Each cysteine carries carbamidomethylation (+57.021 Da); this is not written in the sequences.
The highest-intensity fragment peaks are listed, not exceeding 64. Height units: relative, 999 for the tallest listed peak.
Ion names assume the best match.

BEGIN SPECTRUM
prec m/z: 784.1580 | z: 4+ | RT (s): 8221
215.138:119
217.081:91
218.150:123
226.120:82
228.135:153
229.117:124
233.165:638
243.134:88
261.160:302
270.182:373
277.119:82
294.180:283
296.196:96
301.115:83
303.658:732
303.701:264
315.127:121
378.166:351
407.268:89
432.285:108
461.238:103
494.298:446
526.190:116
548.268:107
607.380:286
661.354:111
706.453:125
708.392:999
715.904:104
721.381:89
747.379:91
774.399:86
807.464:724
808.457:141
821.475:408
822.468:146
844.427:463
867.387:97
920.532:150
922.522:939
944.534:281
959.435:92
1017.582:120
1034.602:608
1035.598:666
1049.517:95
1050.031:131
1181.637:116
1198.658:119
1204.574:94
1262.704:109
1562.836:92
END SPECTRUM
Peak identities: 294.180 = y2 +FK | 407.268 = y3 +I | 494.298 = y4 +S | 607.380 = y5 +I | 706.453 = y6 +V | 821.475 = y7 +D | 922.522 = y8 +T | 1035.598 = y9 +L | 1198.658 = y10 +Y | 774.399 = y13++ +GEY | 261.160 = b2 +LF | 461.238 = b4 +EA | 944.534 = b8 | 1017.582 = y9-H2O | 1181.637 = y10-NH3 | 721.381 = b13-NH3++ | 233.165 = a2 | 215.138 = int. LT | 217.081 = int. TD | 228.135 = int. IN | 243.134 = int. EI | 277.119 = int. FE | 315.127 = int. QGE
Call: LFEALKEINTNNAQGEYYLTDVISIFK (secure, 99%)
Chemical formula: C144H221N33O45 | Share of listed intensity explained: 46% | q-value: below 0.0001 | Source protein: Bifunctional protein GlmU (glmU, Q8DSX2) | Protein positions: 180-206 | Neutral mass: 3132.603 Da | Residues the ladder does not order: L1-F2, E3-A4, L5-I8, N9-Q14, G15-Y17, F26-K27
Looks chimeric with: GLVYDIEGNQDINLVFETIAK/3 at m/z 784.41, with 218.150 = y2 | 270.182 = b3 | 548.268 = b5 | 661.354 = b6 | 708.392 = y6 | 807.464 = y7 | 1262.704 = y11

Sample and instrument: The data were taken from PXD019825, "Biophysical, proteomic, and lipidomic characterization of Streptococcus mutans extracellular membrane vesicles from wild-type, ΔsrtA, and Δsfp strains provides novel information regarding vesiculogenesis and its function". The sample derives from Streptococcus mutans serotype C. Conditions of this sample: material: cytoplasmic membrane; medium: Terleckyj defined medium; genotype: wild type. Protein cleavage by trypsin. Recorded on Q Exactive HF.